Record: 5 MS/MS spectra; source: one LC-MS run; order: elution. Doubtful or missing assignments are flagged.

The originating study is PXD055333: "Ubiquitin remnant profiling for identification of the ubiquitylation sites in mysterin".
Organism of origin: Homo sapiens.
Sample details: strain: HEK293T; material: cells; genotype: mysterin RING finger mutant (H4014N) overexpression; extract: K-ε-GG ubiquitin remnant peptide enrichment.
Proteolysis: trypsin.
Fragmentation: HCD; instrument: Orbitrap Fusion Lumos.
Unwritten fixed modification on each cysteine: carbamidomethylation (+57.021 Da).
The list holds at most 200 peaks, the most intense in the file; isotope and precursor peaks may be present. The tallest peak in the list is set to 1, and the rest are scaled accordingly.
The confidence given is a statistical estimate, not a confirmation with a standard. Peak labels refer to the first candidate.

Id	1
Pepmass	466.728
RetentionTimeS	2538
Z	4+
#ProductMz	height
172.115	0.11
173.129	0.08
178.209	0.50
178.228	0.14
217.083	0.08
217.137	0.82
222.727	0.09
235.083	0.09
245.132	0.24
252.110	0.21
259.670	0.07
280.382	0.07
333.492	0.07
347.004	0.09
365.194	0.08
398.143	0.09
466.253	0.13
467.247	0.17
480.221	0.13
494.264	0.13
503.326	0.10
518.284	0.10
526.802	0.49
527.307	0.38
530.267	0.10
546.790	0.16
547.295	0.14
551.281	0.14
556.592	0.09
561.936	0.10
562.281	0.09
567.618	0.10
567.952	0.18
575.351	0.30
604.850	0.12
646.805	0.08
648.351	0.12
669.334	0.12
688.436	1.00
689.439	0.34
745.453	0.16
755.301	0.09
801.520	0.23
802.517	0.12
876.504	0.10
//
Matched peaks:
- y_4, 503.326
- y_5 +K(gg), 745.453
- y_6 +M, 876.504
- y_8(2+) +SE, 546.790
- y_13(3+), 567.618
- y_7-18(2+), 494.264
- b_3-17, 398.143
- b_6-17, 755.301
- y_8(2+) isotope, 547.295
- y_13(3+) isotope, 567.952
Hits: {"YNHIDESEMK(gg)KVEK": "75%", "YNHIDESEMKK(gg)VEK": "10%"}
Protein: Heat shock protein 105 kDa (HSPH1, Q92598)
Organism: Homo sapiens

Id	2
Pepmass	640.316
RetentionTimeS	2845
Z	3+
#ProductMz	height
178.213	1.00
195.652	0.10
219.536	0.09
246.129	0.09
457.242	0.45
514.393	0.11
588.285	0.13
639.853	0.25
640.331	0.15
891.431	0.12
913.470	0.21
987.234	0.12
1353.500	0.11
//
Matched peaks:
- y_8, 913.470
- y_8(2+), 457.242
- y_10(2+) +FD, 588.285
- b_6, 891.431
- a_2, 246.129
Hits: {"LCEK(gg)VFDPQNDKPSK": "60%"}

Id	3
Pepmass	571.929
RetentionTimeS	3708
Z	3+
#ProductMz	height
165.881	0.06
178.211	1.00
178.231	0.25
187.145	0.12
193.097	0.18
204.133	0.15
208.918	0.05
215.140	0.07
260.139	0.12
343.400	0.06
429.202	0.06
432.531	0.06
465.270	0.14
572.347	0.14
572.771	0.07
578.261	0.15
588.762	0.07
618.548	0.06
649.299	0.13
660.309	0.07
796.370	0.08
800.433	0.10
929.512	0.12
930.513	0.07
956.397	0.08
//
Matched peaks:
- y_2 +GK, 204.133
- y_5 +CVD, 578.261
- y_6 +A, 649.299
- y_7 +F, 796.370
- y_8 +C, 956.397
- a_2, 260.139
Hits: {"TWK(gg)EVCFACVDGK": "90%"}
Formula: C74H112N20O23S2
Backbone bonds with an ion: 5 of 12
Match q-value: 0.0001
Protein: Clathrin heavy chain 1 (CLTC, Q00610)
Organism: Homo sapiens

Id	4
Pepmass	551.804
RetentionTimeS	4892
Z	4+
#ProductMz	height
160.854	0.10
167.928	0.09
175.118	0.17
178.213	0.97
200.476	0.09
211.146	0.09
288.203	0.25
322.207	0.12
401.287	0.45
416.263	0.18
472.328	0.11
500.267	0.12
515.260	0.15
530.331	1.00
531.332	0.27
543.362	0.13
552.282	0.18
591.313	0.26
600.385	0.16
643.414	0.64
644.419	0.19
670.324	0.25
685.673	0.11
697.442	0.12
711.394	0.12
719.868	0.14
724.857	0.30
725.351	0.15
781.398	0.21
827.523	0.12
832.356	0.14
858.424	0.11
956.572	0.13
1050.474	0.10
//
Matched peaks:
- y_1 +R, 175.118
- y_2 +L, 288.203
- y_3 +L, 401.287
- y_4 +E, 530.331
- y_5 +L, 643.414
- y_5(2+), 322.207
- y_7 +AL, 827.523
- y_8 +E, 956.572
- b_5, 591.313
- b_12(2+), 724.857
- b_13(2+) +L, 781.398
- y_4 isotope, 531.332
- y_5 isotope, 644.419
Hits: {"YKADLATDQK(gg)EALLELLR": "95%"}
Formula: C97H162N26O32
Backbone bonds with an ion: 9 of 17
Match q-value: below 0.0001
Protein: Bystin (BYSL, Q13895)
Organism: Homo sapiens

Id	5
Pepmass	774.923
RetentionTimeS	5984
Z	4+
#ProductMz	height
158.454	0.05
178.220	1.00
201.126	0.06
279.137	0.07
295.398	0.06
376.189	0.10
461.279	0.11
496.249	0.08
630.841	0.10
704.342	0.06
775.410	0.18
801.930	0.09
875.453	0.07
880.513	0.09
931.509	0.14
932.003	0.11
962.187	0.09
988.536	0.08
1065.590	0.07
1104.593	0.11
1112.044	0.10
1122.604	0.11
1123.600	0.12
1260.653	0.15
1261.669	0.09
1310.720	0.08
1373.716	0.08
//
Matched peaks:
- y_4, 461.279
- y_7 +K(gg)DL, 931.509
- y_10 +SNQ, 1260.653
- y_10(2+), 630.841
- y_11 +L, 1373.716
- b_13, 1122.604
- b_12-18(2+), 496.249
- b_13-18, 1104.593
- LFD internal, 376.189
- b_13 isotope, 1123.600
Hits: {"GGVSVAGHSLGSLILFDILSNQK(gg)DLNLSK": "60%"}